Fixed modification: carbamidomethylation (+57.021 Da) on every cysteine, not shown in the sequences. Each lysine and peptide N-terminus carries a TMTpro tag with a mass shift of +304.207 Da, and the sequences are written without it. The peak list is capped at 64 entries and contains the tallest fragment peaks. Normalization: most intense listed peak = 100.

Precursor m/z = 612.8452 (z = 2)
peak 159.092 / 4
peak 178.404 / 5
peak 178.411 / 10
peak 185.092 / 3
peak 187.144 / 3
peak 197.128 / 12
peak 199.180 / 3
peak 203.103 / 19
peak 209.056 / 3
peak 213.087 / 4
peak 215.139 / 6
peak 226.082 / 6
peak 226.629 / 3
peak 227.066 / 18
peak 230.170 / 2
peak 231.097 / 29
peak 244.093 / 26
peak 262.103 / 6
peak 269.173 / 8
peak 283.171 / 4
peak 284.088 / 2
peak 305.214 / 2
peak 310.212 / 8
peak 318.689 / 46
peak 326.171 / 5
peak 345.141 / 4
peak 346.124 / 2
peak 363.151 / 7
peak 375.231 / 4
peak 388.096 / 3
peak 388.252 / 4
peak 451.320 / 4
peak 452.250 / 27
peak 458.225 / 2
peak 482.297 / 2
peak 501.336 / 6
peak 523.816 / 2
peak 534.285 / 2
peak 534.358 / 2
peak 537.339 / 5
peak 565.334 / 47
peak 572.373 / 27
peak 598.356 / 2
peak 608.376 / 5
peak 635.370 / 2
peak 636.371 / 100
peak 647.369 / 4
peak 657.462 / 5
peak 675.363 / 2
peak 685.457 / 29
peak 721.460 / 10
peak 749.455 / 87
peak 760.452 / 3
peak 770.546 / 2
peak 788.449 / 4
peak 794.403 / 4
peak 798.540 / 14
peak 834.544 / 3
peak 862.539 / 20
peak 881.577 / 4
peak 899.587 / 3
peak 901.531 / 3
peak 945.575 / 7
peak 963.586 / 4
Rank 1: M(+15.99)IAILTEN - 99%
Modifications: oxidation on M1
Formula: C47[13C]7H94N10[15N]2O17S
Error: +0.2 ppm
Explained intensity: 73%
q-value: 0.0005
Protein match: Threonine--tRNA ligase 1, cytoplasmic (TARS1, P26639)
Position in protein: 600-607
Protein's organism: Homo sapiens
Cleavage: one end was not made by the enzyme
Order not shown by the fragments: E7-N8
Fragment ions:
y2: 262.103
y3: 363.151
b1: 452.250
b2: 565.334
b3: 636.371
b4: 749.455
b5: 862.539
b6: 963.586
y2-H2O: 244.093
y3-H2O: 345.141
y3-NH3: 346.124
y4-H2O: 458.225
b2-CH4SO: 501.336
b3-CH4SO: 572.373
b4-CH4SO: 685.457
b5-CH4SO: 798.540
b6-CH4SO: 899.587
b6-H2O: 945.575
a2: 537.339
a3: 608.376
a4: 721.460
a5: 834.544
int. LT-CO: 187.144
int. LT-H2O: 197.128
int. TE-CO: 203.103
int. TE-H2O: 213.087
int. LT: 215.139
int. TE: 231.097
cleaved tag: 305.214

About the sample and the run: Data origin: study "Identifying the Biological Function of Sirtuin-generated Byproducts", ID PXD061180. Species sampled: Homo sapiens. Sample details: strain: HCT116; material: cell lysate; extract: soluble fraction after 48-58 °C heat gradient; multiplexed treatments: water control, O-acetyl-ADP-ribose, ADP-ribose, nicotinamide, NAD, AMP (1 mM each). Digested with trypsin. Instrument = Orbitrap Fusion Lumos; fragmentation = HCD.